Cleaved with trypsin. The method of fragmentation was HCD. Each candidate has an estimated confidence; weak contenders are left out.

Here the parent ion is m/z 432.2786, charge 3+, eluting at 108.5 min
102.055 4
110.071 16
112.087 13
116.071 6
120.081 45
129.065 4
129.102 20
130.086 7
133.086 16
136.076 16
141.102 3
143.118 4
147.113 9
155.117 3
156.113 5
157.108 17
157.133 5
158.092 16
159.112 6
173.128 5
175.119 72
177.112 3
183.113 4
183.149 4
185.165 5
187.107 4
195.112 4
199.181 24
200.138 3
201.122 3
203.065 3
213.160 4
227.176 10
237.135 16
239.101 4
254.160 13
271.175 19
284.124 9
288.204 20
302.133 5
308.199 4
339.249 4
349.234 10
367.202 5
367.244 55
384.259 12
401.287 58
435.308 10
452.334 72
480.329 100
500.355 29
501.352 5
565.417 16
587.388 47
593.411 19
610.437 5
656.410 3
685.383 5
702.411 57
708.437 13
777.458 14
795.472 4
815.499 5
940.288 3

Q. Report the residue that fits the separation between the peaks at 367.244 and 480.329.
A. The gap equals 113.085 and corresponds to leucine or isoleucine (L/I), which has a residue mass of 113.084.

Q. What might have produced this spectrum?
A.
  RPLLLN(deam)SVLLR [99%]

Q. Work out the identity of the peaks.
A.
  112.087 immonium R-NH3
  157.108 y1-H2O
  158.092 y1-NH3
  159.112 int(SV-CO)
  175.119 y1
  185.165 int(VL-CO)
  187.107 int(SV)
  199.181 int(LL-CO)
  203.065 int(N(deam)S)
  213.160 int(VL)
  227.176 int(LL)
  237.135 b2-NH3
  254.160 b2
  271.175 y2-NH3
  284.124 int(N(deam)SV-H2O)
  288.204 y2
  302.133 int(N(deam)SV)
  339.249 a3
  349.234 b3-H2O
  367.244 b3
  384.259 y3-NH3
  401.287 y3
  452.334 a4
  480.329 b4
  500.355 y4
  565.417 a5
  587.388 y5
  593.411 b5
  685.383 y6-NH3
  702.411 y6
  708.437 b6
  777.458 b7-H2O
  795.472 b7
  815.499 y7

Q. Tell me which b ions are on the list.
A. b2, b3, b4, b5, b6 and b7.

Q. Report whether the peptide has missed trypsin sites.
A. Count: 0.